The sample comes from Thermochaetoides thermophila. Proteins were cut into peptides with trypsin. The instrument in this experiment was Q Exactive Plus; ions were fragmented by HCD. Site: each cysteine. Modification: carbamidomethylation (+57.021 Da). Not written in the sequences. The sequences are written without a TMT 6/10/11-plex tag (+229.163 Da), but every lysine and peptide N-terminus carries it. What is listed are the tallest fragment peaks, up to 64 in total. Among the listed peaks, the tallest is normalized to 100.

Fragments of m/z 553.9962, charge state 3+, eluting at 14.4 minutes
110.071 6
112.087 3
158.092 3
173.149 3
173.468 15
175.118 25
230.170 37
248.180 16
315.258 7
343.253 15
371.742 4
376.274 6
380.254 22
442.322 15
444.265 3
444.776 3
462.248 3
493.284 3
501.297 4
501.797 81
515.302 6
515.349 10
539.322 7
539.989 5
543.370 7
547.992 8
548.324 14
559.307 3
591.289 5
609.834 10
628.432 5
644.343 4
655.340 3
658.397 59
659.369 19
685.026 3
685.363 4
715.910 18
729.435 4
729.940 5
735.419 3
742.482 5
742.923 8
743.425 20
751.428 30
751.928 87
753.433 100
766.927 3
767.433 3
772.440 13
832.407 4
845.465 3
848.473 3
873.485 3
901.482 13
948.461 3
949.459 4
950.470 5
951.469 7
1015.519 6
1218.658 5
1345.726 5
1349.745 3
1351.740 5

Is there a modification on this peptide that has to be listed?
No, none.

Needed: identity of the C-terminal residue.
R (arginine).

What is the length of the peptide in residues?
Residue count: 10.

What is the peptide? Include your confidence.
#1 LVTDNENLKR (prob. 99%)

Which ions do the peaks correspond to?
- 501.797: y6^2
- 658.397: b4
- 230.170: tag ion
- 175.118: y1
- 380.254: y4^2
- 659.369: y9^2
- 343.253: b1
- 442.322: b2
- 548.324: prec-NH3^3
- 901.482: b6
- 772.440: b5
- 609.834: y8^2
- 515.349: y2-NH3
- 547.992: prec-H2O^3
- 315.258: a1
- 543.370: b3
- 1015.519: b7
- 742.482: y4-NH3
- 628.432: y3-NH3
- 1218.658: y8
- 371.742: y4-NH3^2
- 493.284: y6-NH3^2
- 559.307: y7^2
- 112.087: Imm-R-NH3
- 158.092: y1-NH3
- 873.485: a6
- 444.776: y5^2